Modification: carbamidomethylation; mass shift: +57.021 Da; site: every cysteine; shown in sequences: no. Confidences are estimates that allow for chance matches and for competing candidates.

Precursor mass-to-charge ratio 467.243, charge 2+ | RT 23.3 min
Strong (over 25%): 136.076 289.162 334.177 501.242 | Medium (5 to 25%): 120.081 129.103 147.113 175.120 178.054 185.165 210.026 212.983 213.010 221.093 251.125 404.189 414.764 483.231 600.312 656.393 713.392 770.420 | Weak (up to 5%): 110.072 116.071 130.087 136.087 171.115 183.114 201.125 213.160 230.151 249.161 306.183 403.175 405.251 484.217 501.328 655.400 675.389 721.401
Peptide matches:
#1 YGIVPN(deam)GGR, probability 99%
Elemental formula: C41H64N12O13
Monoisotopic mass: 932.4716 Da
Species: Danio rerio
Marked peaks: 136.076 is Imm-Y, 171.115 is internal-GI, 175.120 is y(1), 185.165 is internal-IV-CO, 213.160 is internal-IV, 221.093 is b(2), 251.125 is y(5)^2, 289.162 is y(3), 306.183 is a(3), 334.177 is b(3), 404.189 is y(4), 484.217 is y(5)-NH3, 501.242 is y(5), 600.312 is y(6), 713.392 is y(7), 770.420 is y(8)

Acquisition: The origin of the sample is Danio rerio. GI tract homogenized in 1% SDS with sonication; proteins run ~2 cm into 12% SDS-PAGE, in-gel reduction, alkylation and trypsin digestion; peptides extracted with formic acid/acetonitrile; label-free LC-MS/MS on Q Exactive HF. Recorded for this sample: material: gastrointestinal tract. Cleaved with trypsin. Instrument: Q Exactive HF; fragmentation: HCD.